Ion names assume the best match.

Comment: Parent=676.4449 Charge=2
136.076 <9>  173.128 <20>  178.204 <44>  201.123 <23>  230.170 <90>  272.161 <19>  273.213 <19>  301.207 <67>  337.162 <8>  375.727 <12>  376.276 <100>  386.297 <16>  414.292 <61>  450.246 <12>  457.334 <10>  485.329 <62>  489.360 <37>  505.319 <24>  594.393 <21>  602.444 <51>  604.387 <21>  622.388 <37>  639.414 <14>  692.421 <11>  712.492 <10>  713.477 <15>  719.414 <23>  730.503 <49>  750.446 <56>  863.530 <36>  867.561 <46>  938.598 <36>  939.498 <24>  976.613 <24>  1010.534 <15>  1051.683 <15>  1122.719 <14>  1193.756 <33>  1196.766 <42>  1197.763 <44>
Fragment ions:
y1 +K(tmt): 376.28
y2 +I: 489.36
y3 +L: 602.44
y4 +Q: 730.50
y5 +H: 867.56
y6 +A: 938.60
y7 +I: 1051.68
b1 +(tmt)-A: 301.21
b2 +I: 414.29
b3 +A: 485.33
b4 +H: 622.39
b5 +Q: 750.45
b5^2+: 375.73
b6 +L: 863.53
b7 +I: 976.61
y4-H2O: 712.49
y4-NH3: 713.48
a1: 273.21
a2: 386.30
a3: 457.33
a4: 594.39
int. AHQ: 337.16
int. IAHQ: 450.25
tag ion: 230.17
Best hit: (tmt)-AIAHQLIK(tmt) (99%)
Chemical formula: C57[13C]8H112N14[15N]2O14; Precursor error: -0.0 ppm; Intensity explained: 70%; Bonds covered: 7 of 7; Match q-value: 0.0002; Protein match: NAD-capped RNA hydrolase NUDT12 (Nudt12, Q9DCN1); Species: Mus musculus; Neutral mass: 1350.875 Da; Residues whose order the peaks leave open: none

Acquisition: This one is from Mus musculus. Sample conditions: run type: fraction series; material: liver; genotype: Hlcs floxed; time: 24 h fasted; tmt mix: eGFP-injected control and iCre-injected Hlcs liver knockout; fraction: 12. The sample was digested using trypsin. Fragmentation was carried out by HCD, with Orbitrap Fusion Lumos as the instrument.